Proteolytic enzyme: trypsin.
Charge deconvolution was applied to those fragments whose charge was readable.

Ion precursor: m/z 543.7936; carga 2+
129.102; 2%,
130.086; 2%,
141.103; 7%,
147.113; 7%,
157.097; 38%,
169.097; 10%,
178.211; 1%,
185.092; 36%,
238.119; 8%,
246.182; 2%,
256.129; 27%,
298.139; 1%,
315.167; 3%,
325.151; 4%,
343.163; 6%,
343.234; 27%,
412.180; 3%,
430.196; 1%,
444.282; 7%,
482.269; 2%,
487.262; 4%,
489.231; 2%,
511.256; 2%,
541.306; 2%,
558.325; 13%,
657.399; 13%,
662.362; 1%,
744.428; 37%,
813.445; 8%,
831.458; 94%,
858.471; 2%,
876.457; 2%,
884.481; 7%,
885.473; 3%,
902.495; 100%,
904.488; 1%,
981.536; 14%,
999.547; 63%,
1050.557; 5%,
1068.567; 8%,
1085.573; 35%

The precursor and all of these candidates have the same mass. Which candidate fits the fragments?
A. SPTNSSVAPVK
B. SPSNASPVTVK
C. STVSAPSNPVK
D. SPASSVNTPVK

D.

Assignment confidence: confident
Assignments: 902.495 is y9; 831.458 is y8; 999.547 is y10; 157.097 is a2; 744.428 is y7; 185.092 is b2; 343.234 is y3; 256.129 is b3; 981.536 is y10-H2O; 558.325 is y5; 657.399 is y6; 169.097 is int. PA; 238.119 is b3-H2O; 813.445 is y8-H2O; 147.113 is y1; 884.481 is y9-H2O; 444.282 is y4; 141.103 is int. PA-CO; 343.163 is b4; 325.151 is b4-H2O; 885.473 is y9-NH3; 412.180 is b5-H2O; 315.167 is a4; 129.102 is y1-H2O; 130.086 is y1-NH3; 511.256 is b6-H2O; 246.182 is y2; 430.196 is b5